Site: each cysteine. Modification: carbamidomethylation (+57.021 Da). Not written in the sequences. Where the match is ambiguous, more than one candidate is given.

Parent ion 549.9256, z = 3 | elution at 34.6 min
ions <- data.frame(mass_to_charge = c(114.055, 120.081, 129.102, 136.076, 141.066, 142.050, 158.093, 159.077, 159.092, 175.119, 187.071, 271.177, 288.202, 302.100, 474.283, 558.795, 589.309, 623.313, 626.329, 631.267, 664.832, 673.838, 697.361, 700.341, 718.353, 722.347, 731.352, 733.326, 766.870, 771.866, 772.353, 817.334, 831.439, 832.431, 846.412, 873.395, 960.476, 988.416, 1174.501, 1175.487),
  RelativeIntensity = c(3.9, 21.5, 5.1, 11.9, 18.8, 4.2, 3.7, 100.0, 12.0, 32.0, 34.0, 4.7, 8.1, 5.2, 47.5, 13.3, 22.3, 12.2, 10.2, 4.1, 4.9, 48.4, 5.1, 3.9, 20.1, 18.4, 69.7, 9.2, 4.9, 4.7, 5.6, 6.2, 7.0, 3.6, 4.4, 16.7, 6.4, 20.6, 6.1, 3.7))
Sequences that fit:
* DADTERELEDWIR: almost certain
Mass error: +0.8 ppm
Cleavages seen: 12 of 12
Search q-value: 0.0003
Order taken from the database: none
Fragment ions: {"175.119": "y1", "288.202": "y2", "474.283": "y3", "589.309": "y4", "718.353": "y5", "831.439": "y6", "960.476": "y7", "558.795": "y8++", "623.313": "y9++", "673.838": "y10++", "731.352": "y11++", "766.870": "y12++", "187.071": "b2", "302.100": "b3", "817.334": "b7", "158.093": "y1-NH3", "271.177": "y2-NH3", "700.341": "y5-H2O", "664.832": "y10-H2O++", "722.347": "y11-H2O++", "159.077": "a2", "159.092": "imm. W"}
Probable second peptide in the scan: FREDGQLVAINPEAGFFGVAPGTSHK/5 at m/z 549.68, with y6 626.329, y7 697.361, b6 733.326, b7 846.412

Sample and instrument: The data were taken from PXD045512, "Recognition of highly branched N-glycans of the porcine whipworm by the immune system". Source species: Trichuris suis. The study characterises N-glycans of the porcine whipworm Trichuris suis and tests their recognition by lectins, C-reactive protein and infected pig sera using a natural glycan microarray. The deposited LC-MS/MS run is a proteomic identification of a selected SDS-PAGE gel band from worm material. Proteolysis was carried out with trypsin. Data were collected on Q Exactive.